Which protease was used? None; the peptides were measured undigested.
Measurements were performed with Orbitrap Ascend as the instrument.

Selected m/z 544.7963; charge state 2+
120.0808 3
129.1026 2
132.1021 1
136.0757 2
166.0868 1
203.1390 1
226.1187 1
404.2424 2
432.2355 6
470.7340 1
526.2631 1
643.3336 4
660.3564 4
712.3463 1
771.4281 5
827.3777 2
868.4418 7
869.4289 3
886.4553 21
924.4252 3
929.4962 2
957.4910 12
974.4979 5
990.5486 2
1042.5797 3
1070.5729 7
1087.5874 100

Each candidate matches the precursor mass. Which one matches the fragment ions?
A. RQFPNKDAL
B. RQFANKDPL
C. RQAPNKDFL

Candidate A.

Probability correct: 0.99
Annotated peaks: 132.1021 = y1, 203.1390 = y2, 432.2355 = b3, 643.3336 = b5, 771.4281 = b6, 886.4553 = b7, 957.4910 = b8, 868.4418 = b7-H2O, 869.4289 = b7-NH3, 470.7340 = b8-NH3 2+, 404.2424 = a3, 929.4962 = a8, 526.2631 = internal-PNKDA, 120.0808 = immonium F